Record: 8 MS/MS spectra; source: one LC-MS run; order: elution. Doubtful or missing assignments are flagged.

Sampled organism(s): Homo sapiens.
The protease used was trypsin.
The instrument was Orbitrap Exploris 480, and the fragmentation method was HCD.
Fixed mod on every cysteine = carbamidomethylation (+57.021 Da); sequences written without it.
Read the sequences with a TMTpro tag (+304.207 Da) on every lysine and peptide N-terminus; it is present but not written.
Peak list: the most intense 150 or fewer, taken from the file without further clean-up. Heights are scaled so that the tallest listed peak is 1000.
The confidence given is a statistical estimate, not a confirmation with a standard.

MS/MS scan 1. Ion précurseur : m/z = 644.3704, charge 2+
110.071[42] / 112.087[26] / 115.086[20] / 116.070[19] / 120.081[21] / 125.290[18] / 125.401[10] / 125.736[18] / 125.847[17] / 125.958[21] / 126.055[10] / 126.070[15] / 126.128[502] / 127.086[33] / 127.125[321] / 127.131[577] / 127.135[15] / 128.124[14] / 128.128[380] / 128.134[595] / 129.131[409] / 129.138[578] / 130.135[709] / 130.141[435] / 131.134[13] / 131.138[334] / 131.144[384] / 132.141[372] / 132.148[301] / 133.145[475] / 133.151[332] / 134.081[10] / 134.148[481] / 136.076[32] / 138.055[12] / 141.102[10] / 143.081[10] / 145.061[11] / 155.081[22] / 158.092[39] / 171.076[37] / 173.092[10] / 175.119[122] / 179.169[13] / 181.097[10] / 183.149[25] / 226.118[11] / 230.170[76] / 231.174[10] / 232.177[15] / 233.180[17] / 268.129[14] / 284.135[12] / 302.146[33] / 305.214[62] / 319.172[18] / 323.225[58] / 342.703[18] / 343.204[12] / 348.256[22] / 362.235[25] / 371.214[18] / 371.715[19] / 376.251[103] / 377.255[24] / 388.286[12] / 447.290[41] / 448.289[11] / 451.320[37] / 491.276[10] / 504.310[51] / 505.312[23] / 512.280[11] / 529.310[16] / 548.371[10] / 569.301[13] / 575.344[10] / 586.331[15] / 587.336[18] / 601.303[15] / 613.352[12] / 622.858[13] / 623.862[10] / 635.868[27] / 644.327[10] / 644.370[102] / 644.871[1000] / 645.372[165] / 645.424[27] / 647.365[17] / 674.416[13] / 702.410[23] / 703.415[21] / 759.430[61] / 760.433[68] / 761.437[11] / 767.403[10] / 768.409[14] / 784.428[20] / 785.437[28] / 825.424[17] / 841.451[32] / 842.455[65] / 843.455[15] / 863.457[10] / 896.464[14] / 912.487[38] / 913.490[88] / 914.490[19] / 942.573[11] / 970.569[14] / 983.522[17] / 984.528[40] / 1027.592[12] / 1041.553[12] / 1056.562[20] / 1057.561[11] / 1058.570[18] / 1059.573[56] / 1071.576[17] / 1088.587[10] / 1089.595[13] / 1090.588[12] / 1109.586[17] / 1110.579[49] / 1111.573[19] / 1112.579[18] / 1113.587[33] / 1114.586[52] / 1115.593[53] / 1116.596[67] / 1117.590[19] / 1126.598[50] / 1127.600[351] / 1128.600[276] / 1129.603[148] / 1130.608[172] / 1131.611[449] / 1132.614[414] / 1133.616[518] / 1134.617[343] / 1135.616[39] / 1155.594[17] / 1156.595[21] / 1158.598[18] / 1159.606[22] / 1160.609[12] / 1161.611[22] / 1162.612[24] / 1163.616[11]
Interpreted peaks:
mz,ion
175.119,y1 +R
319.172,y3 +GS
529.310,y5 +PI
586.331,y6 +G
784.428,y8 +PT
841.451,y9 +G
912.487,y10 +A
376.251,b1 +A
447.290,b2 +A
504.310,b3 +G
702.410,b5 +PT
759.430,b6 +G
158.092,y1-NH3
302.146,y3-NH3
512.280,y5-NH3
569.301,y6-NH3
767.403,y8-NH3
348.256,a1
674.416,a5
644.370,precursor²⁺
112.087,immonium R-NH3
305.214,tag ion
126.128,reporter
127.125,reporter
127.131,reporter
127.135,reporter
128.124,reporter
128.128,reporter
128.134,reporter
129.131,reporter
129.138,reporter
130.135,reporter
130.141,reporter
131.134,reporter
131.138,reporter
131.144,reporter
132.141,reporter
132.148,reporter
133.145,reporter
133.151,reporter
134.148,reporter
377.255,b1 13C
448.289,b2 13C
505.312,b3 13C
703.415,b5 13C
Interpretation: AAGPTGPIGSR - very strong
Intensity explained: 58% | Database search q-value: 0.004 | Precursor neutral mass: 1286.726 Da | Order not shown by the fragments: P4-T5, P7-I8, G9-S10

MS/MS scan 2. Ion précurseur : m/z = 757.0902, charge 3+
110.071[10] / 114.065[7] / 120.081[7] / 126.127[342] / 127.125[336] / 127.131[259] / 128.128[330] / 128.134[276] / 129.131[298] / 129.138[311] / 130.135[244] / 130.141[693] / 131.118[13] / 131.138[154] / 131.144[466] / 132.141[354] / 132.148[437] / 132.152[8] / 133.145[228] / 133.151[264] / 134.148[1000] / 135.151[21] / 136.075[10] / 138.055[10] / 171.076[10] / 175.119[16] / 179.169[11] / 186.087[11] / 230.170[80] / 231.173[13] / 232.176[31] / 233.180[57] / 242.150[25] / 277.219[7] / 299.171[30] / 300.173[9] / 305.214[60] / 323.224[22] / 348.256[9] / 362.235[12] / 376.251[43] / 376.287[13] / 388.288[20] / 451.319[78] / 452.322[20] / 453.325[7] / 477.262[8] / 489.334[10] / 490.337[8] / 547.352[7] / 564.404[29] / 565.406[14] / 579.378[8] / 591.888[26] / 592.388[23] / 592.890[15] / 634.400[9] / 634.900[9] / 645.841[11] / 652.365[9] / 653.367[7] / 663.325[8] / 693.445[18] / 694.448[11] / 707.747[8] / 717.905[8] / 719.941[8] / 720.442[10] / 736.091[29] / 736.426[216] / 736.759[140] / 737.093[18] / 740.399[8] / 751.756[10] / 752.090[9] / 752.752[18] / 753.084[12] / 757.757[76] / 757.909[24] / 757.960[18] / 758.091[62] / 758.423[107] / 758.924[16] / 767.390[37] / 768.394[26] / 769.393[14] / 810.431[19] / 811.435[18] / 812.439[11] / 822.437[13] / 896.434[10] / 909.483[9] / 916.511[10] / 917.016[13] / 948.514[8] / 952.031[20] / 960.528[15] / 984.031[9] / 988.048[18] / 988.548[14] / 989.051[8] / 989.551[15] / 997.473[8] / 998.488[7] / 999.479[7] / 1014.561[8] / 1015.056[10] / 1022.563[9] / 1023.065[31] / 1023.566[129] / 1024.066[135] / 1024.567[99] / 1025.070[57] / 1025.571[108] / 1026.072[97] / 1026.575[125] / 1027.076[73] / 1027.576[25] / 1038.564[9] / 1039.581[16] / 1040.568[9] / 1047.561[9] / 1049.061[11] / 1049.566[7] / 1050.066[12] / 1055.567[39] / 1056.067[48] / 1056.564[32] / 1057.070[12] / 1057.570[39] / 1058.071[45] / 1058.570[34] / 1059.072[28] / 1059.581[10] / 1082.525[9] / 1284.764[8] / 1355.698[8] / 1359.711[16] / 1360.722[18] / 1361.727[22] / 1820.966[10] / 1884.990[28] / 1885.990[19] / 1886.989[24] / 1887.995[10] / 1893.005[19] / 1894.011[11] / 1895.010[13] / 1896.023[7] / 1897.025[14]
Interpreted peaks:
mz,ion
451.319,y1 +K
564.404,y2 +L
693.445,y3 +E
376.251,b1 +A
489.334,b2 +L
652.365,b3 +M[Dioxidation]
767.390,b4 +D
896.434,b5 +E
997.473,b6 +T
348.256,a1
305.214,tag ion
126.127,reporter
127.125,reporter
127.131,reporter
128.128,reporter
128.134,reporter
129.131,reporter
129.138,reporter
130.135,reporter
130.141,reporter
131.138,reporter
131.144,reporter
132.141,reporter
132.148,reporter
132.152,reporter
133.145,reporter
133.151,reporter
134.148,reporter
135.151,reporter
452.322,y1 13C
453.325,y1 13C2
565.406,y2 13C
653.367,b3 13C
694.448,y3 13C
768.394,b4 13C
769.393,b4 13C2
Interpretation: ALM[Dioxidation]DETM[Oxidation]KELK - weak
Precursor neutral mass: 2268.249 Da

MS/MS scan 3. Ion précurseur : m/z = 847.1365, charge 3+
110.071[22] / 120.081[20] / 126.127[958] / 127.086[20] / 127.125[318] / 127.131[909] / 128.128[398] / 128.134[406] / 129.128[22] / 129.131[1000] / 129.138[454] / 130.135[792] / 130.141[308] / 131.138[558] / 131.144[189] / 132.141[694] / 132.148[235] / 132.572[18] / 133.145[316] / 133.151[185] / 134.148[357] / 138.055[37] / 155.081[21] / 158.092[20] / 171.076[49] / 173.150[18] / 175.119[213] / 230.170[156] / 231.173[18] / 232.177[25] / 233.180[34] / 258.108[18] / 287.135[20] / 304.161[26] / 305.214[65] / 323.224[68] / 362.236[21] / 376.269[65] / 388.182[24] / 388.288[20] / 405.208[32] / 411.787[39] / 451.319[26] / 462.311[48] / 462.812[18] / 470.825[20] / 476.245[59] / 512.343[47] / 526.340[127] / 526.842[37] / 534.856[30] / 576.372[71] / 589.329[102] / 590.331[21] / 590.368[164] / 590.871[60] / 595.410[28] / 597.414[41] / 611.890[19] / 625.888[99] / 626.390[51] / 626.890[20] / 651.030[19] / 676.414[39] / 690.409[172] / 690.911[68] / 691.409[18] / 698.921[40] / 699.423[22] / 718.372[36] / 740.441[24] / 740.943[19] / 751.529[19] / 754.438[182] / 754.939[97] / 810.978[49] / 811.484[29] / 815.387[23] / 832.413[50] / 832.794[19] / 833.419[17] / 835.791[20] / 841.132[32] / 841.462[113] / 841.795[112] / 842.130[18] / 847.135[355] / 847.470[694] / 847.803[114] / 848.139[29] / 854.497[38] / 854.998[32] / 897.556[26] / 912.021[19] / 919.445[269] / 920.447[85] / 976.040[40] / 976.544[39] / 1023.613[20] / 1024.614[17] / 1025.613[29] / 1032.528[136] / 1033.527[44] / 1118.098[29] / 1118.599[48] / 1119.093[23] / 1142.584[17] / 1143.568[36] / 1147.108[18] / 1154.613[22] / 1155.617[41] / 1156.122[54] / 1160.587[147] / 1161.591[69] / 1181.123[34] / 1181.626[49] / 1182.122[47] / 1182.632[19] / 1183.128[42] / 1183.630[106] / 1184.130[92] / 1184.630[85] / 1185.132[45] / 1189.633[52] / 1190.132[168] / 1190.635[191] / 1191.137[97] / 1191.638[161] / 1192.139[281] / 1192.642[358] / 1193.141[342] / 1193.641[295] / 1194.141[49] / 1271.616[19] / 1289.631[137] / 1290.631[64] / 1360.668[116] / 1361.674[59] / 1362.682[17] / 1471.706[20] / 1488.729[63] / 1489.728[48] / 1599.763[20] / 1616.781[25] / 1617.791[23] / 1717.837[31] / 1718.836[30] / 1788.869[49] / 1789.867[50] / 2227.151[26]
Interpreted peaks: no ion series assigned
Interpretation: no peptide assigned
Precursor neutral mass: 2538.388 Da

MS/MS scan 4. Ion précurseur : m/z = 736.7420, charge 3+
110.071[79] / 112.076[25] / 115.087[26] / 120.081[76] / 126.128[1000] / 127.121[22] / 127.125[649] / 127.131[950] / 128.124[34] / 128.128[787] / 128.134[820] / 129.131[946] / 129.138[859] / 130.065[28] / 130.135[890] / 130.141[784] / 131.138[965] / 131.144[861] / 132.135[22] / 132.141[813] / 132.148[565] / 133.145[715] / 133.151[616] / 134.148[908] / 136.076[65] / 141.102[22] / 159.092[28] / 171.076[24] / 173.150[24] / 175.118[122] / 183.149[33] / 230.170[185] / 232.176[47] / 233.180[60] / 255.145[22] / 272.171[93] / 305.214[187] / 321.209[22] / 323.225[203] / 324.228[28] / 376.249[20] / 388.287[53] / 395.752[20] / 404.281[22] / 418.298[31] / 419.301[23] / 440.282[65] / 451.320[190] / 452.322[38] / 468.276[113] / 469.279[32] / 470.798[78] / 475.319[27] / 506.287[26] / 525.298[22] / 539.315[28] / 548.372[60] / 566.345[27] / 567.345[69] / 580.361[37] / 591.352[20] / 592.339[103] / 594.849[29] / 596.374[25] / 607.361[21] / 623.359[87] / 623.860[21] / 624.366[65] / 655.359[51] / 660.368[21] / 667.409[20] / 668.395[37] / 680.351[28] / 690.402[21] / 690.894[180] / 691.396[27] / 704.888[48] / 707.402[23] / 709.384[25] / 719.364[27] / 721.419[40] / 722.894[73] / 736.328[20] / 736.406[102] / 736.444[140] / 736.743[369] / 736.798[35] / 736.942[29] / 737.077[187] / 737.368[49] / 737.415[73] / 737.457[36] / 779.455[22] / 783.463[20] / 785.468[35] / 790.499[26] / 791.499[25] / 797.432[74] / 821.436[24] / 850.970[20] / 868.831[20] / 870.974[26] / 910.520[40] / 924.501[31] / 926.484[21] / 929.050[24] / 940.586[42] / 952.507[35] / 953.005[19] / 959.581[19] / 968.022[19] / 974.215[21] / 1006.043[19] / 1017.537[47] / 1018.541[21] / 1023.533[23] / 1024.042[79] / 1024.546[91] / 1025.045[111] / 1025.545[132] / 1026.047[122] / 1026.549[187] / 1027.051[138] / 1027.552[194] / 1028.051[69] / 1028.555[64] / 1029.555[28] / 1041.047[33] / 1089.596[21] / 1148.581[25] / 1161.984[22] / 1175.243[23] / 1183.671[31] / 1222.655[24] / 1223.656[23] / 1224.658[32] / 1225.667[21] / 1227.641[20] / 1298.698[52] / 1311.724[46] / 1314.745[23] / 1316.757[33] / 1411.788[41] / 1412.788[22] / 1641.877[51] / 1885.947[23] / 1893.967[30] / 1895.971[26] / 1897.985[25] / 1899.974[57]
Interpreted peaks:
mz,ion
175.118,y1 +R
940.586,y5
470.798,y5²⁺
1183.671,y7 +QD
592.339,y7²⁺
1298.698,y8 +D
1411.788,y9 +I
1641.877,y11 +TE
821.436,y11²⁺
870.974,y12²⁺ +V
468.276,b1 +Y
567.345,b2 +V
668.395,b3 +T
797.432,b4 +E
910.520,b5 +I
850.970,b9²⁺
968.022,b11²⁺ +YA
440.282,a1
736.743,precursor³⁺
667.409,int. KYA
136.076,immonium Y
305.214,tag ion
126.128,reporter
127.121,reporter
127.125,reporter
127.131,reporter
128.124,reporter
128.128,reporter
128.134,reporter
129.131,reporter
129.138,reporter
130.135,reporter
130.141,reporter
131.138,reporter
131.144,reporter
132.135,reporter
132.141,reporter
132.148,reporter
133.145,reporter
133.151,reporter
134.148,reporter
469.279,b1 13C
737.077,precursor³⁺ 13C
737.415,precursor³⁺ 13C2
1412.788,y9 13C
Interpretation: YVTEIDQDKYAVR - very strong
Intensity explained: 75% | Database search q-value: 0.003 | Precursor neutral mass: 2207.204 Da | Order not shown by the fragments: Q7-D8, Y10-A11

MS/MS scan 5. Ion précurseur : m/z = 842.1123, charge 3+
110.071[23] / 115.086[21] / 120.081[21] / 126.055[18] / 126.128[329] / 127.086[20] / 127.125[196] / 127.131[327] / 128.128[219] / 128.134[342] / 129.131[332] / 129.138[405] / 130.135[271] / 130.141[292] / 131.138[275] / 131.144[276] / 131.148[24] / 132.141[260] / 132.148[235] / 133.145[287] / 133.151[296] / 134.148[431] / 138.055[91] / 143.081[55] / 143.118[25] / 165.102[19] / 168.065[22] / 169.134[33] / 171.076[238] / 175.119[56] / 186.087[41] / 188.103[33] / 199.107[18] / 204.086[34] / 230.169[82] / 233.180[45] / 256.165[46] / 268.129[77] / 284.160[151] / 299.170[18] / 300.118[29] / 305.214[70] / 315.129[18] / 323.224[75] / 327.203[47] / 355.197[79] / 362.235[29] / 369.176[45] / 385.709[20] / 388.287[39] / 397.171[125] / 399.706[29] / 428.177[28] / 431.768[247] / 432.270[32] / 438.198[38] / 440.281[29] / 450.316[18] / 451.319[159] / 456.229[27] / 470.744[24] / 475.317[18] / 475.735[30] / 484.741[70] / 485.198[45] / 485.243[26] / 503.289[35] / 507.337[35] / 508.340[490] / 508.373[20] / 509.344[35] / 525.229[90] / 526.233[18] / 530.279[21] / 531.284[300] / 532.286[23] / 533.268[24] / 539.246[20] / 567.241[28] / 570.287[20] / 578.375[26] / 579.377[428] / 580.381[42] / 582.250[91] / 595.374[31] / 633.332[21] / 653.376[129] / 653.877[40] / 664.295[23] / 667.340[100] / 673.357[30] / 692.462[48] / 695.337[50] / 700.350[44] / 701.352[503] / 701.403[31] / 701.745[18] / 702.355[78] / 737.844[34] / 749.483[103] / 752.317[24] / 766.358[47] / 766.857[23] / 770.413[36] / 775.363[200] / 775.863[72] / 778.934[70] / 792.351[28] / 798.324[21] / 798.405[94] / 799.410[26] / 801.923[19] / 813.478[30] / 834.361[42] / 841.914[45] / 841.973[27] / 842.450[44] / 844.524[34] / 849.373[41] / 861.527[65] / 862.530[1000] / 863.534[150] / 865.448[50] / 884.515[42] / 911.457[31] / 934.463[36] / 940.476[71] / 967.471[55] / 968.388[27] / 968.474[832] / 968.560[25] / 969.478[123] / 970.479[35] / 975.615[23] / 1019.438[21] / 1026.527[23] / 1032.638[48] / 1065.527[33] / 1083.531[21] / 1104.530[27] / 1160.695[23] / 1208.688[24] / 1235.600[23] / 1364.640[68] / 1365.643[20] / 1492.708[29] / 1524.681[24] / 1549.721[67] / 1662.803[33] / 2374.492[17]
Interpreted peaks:
mz,ion
451.319,y1 +K
508.340,y2 +G
579.377,y3 +A
692.462,y4 +L
749.483,y5 +G
862.530,y6 +P[Oxidation]
431.768,y6²⁺
975.615,y7 +L
1032.638,y8 +G
1160.695,y9 +Q
778.934,y13²⁺
362.235,b1 +G
798.405,b5
399.706,b5²⁺
911.457,b6 +P[Oxidation]
456.229,b6²⁺
968.474,b7 +G
484.741,b7²⁺
1065.527,b8 +P
533.268,b8²⁺
1235.600,b10 +P[Oxidation]G
1364.640,b11 +E
1492.708,b12 +Q
1549.721,b13 +G
775.363,b13²⁺
1662.803,b14 +L
770.413,y13-NH3²⁺
475.735,b7-H2O²⁺
737.844,b12-H2O²⁺
766.358,b13-H2O²⁺
940.476,a7
143.081,int. P[Oxidation]G-CO
171.076,int. P[Oxidation]G
186.087,int. QG
268.129,int. P[Oxidation]GP
284.160,int. GLP[Oxidation]
299.170,int. QGL
300.118,int. P[Oxidation]GE
315.129,int. GEQ
355.197,int. P[Oxidation]GLA
397.171,int. P[Oxidation]GP[Oxidation]P[Oxidation]
428.177,int. P[Oxidation]GEQ
438.198,int. P[Oxidation]GPP[Oxidation]G
485.198,int. P[Oxidation]GEQG
525.229,int. PP[Oxidation]GEQ
567.241,int. P[Oxidation]GPP[Oxidation]GE
582.250,int. PP[Oxidation]GEQG
110.071,immonium H
305.214,tag ion
126.128,reporter
127.125,reporter
127.131,reporter
128.128,reporter
128.134,reporter
129.131,reporter
129.138,reporter
130.135,reporter
130.141,reporter
131.138,reporter
131.144,reporter
131.148,reporter
132.141,reporter
132.148,reporter
133.145,reporter
133.151,reporter
134.148,reporter
432.270,y6²⁺ 13C
485.243,b7²⁺ 13C
509.344,y2 13C
526.233,int. PP[Oxidation]GEQ 13C
580.381,y3 13C
766.857,b13-H2O²⁺ 13C
775.863,b13²⁺ 13C
799.410,b5 13C
863.534,y6 13C
969.478,b7 13C
970.479,b7 13C2
1365.643,b11 13C
Interpretation: GH[Oxidation]P[Oxidation]GP[Oxidation]P[Oxidation]GPP[Oxidation]GEQGLP[Oxidation]GLAGK - moderate
Precursor neutral mass: 2523.315 Da

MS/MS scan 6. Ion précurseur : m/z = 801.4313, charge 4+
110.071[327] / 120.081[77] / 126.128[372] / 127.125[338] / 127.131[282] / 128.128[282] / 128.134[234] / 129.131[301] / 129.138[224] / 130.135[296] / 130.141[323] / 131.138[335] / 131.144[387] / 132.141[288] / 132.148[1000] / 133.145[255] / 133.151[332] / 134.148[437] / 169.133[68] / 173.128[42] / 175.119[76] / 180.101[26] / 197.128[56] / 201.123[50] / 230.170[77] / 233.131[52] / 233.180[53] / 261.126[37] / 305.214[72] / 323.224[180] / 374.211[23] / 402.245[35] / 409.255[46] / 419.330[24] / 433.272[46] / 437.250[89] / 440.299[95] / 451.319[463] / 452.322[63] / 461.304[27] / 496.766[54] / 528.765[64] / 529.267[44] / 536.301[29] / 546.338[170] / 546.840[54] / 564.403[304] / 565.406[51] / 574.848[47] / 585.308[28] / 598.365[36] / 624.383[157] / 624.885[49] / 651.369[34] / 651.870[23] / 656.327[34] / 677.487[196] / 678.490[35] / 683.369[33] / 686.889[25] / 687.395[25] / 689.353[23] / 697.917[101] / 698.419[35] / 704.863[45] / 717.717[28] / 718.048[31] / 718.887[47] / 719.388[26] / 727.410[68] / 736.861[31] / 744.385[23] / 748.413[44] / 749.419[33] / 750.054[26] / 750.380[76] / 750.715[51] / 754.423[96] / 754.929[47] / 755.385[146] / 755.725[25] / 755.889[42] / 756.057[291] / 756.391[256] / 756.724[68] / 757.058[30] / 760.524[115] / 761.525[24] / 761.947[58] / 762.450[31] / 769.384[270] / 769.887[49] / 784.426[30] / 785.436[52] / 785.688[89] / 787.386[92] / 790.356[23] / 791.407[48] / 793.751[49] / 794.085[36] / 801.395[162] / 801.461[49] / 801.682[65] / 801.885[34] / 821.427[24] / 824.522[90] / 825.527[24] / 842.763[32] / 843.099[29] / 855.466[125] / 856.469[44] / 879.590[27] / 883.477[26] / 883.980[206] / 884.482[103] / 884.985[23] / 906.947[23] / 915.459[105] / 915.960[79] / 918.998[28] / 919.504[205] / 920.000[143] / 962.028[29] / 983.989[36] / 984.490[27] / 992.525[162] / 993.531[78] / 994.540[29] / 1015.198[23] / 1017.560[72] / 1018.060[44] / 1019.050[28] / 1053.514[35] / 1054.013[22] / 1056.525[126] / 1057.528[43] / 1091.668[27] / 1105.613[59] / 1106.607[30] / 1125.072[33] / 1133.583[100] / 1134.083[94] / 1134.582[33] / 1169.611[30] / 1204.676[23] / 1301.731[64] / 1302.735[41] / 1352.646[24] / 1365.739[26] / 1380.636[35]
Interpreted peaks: no ion series assigned
Interpretation: none found
Precursor neutral mass: 3201.696 Da

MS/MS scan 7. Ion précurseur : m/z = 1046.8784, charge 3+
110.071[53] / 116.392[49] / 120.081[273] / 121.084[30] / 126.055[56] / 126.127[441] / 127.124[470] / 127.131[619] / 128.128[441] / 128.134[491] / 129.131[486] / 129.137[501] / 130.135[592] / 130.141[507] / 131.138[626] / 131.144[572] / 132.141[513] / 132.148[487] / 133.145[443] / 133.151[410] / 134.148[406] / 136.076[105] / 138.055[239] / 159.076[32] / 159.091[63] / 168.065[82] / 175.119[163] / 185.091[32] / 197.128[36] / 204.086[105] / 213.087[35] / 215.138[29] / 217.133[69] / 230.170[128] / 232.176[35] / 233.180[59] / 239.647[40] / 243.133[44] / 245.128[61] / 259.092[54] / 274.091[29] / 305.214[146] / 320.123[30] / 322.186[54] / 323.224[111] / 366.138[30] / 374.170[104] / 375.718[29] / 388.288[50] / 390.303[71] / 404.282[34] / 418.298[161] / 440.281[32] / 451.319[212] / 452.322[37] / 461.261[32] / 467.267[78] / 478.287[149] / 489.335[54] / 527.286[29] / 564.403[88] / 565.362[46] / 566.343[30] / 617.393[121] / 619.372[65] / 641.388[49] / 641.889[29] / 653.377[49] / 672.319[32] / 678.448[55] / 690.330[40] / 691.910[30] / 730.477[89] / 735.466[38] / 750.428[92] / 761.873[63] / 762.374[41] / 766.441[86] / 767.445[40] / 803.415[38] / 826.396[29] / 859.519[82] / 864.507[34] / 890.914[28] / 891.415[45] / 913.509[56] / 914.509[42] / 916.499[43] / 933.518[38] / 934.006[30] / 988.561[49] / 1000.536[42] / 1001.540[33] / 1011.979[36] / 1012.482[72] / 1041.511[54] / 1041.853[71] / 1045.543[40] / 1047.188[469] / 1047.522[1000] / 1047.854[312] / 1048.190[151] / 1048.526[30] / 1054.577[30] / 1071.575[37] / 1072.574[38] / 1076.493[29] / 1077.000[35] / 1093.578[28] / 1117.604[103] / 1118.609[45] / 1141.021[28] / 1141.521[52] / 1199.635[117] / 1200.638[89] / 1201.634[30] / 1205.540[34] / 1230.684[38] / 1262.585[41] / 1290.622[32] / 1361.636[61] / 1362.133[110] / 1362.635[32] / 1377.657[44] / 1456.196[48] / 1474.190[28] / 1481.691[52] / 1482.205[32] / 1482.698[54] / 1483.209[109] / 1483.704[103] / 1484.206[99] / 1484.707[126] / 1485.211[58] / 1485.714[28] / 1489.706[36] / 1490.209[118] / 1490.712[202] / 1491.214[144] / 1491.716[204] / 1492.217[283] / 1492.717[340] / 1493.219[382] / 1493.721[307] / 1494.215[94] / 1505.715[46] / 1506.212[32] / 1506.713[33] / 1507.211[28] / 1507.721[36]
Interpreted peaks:
mz,ion
451.319,y1 +K
564.403,y2 +L
678.448,y3 +N
735.466,y4 +G
864.507,y5 +E
1093.578,y7 +NN[Deamidated]
619.372,b3 +NSL
766.441,b4 +F
913.509,b5 +F
1000.536,b6 +S
1071.575,b7 +A
1199.635,b8 +Q
374.170,int. PFE
120.081,immonium F
305.214,tag ion
126.127,reporter
127.124,reporter
127.131,reporter
128.128,reporter
128.134,reporter
129.131,reporter
129.137,reporter
130.135,reporter
130.141,reporter
131.138,reporter
131.144,reporter
132.141,reporter
132.148,reporter
133.145,reporter
133.151,reporter
134.148,reporter
121.084,immonium F 13C
452.322,y1 13C
767.445,b4 13C
914.509,b5 13C
1001.540,b6 13C
1072.574,b7 13C
1200.638,b8 13C
1201.634,b8 13C2
Interpretation: NSLFFSAQPFEITASTNN[Deamidated]EGNLK - weak; NSLFFSAQPFEITASTN[Deamidated]NEGNLK - very weak
The fragments leave the site open.
Precursor neutral mass: 3137.613 Da

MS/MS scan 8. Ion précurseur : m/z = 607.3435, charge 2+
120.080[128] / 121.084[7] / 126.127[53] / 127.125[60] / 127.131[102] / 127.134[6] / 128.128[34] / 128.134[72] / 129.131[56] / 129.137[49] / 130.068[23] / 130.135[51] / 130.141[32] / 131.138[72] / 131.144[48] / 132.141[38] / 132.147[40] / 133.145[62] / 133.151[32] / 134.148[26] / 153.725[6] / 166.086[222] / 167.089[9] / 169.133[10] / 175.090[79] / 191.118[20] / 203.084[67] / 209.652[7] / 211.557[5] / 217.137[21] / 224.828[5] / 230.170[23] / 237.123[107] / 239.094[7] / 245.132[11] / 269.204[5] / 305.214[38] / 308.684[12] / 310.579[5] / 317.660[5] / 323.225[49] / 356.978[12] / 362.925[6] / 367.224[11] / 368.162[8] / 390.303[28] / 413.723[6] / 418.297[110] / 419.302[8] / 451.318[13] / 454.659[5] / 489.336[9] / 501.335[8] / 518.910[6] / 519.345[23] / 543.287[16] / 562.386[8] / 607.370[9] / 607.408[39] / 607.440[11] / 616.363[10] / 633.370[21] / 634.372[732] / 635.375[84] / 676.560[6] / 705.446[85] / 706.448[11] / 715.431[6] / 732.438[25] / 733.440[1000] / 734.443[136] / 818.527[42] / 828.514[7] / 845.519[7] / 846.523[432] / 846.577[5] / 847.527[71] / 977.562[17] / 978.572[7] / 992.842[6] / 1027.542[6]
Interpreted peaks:
mz,ion
166.086,y1 +F
237.123,y2 +A
368.162,y3 +M
418.297,b1 +I
519.345,b2 +T
634.372,b3 +D
733.440,b4 +V
846.523,b5 +I
977.562,b6 +M
501.335,b2-H2O
616.363,b3-H2O
715.431,b4-H2O
828.514,b5-H2O
390.303,a1
705.446,a4
818.527,a5
175.090,int. MA-CO
203.084,int. MA
217.137,int. IM-CO
245.132,int. IM
120.080,immonium F
305.214,tag ion
126.127,reporter
127.125,reporter
127.131,reporter
127.134,reporter
128.128,reporter
128.134,reporter
129.131,reporter
129.137,reporter
130.135,reporter
130.141,reporter
131.138,reporter
131.144,reporter
132.141,reporter
132.147,reporter
133.145,reporter
133.151,reporter
134.148,reporter
121.084,immonium F 13C
167.089,y1 13C
419.302,b1 13C
635.375,b3 13C
706.448,a4 13C
734.443,b4 13C
847.527,b5 13C
978.572,b6 13C
Interpretation: ITDVIMAF - very strong
Intensity explained: 91% | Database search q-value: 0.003 | Precursor neutral mass: 1212.672 Da | Order not shown by the fragments: none